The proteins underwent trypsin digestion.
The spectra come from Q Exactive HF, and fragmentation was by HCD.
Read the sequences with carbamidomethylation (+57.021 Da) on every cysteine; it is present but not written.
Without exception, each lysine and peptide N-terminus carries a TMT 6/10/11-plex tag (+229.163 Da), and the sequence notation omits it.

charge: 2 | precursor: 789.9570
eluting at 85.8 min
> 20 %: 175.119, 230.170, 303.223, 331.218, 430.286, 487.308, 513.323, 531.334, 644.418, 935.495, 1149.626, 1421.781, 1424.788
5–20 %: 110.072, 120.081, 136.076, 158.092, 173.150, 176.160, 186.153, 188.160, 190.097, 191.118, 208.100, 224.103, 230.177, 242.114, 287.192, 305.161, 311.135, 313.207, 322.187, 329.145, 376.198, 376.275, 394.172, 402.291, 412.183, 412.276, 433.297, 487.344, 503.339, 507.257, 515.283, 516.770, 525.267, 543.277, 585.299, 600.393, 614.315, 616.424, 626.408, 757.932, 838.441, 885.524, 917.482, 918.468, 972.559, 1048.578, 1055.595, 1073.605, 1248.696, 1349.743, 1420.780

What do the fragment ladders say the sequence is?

The precursor, m/z 789.9570 with charge state 2+, has neutral mass 1577.899 Da.

For the y series, read from the C-terminus and start from water plus a proton (19.018):
y1 175.119: +156.101 = R
y2 322.187: +147.068 = F
y? 838.441: +516.254 = a gap (residues unknown)
y? 935.495: +97.054 = P
y? 1048.578: +113.083 = L/I
y? 1149.626: +101.048 = T
y? 1248.696: +99.070 = V
Last y -> MH+ (whole peptide): 330.21 = T with the terminal +229.16

b ladder, read from the N-terminal end, beginning with a proton (1.007):
b1 331.218: +330.211 = T with the terminal +229.16
b2 430.286: +99.068 = V
b3 531.334: +101.048 = T
b4 644.418: +113.084 = L/I
b? 885.524: +241.106 = a gap (residues unknown)
b? 972.559: +87.035 = S
b? 1073.605: +101.046 = T

From b 885.524, y 838.441 and the neutral mass: 144.05 = a gap that could be G + S
From b 1073.605, y 322.187 and the neutral mass: 184.12 = a gap that could be A + L/I

So far the sequence reads TVTLP<144.05>ST<184.12>FR, with masses in place of the unread parts. L is written for L/I.

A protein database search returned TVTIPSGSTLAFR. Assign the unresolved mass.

The gap of 144.05 is SG, calculated 144.053.
The gap of 184.12 is LA, calculated 184.121.
Total: 1577.898 Da calculated, 1577.899 Da from the precursor.

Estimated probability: 0.99
Fragment assignments: 175.119 -> y(1)+ +R, 322.187 -> y(2)+ +F, 838.441 -> y(8)+, 935.495 -> y(9)+ +P, 1048.578 -> y(10)+ +I, 1149.626 -> y(11)+ +T, 1248.696 -> y(12)+ +V, 331.218 -> b(1)+ +T, 430.286 -> b(2)+ +V, 531.334 -> b(3)+ +T, 644.418 -> b(4)+ +I, 885.524 -> b(7)+ +PSG, 972.559 -> b(8)+ +S, 1073.605 -> b(9)+ +T, 158.092 -> y(1)-NH3+, 305.161 -> y(2)-NH3+, 376.198 -> y(3)-NH3+, 917.482 -> y(9)-H2O+, 918.468 -> y(9)-NH3+, 412.276 -> b(2)-H2O+, 513.323 -> b(3)-H2O+, 626.408 -> b(4)-H2O+, 1055.595 -> b(9)-H2O+, 303.223 -> a(1)+, 402.291 -> a(2)+, 503.339 -> a(3)+, 616.424 -> a(4)+, 224.103 -> int PSG-H2O, 242.114 -> int PSG, 329.145 -> int PSGS, 543.277 -> int PSGSTL, 120.081 -> immonium F, 230.170 -> tag ion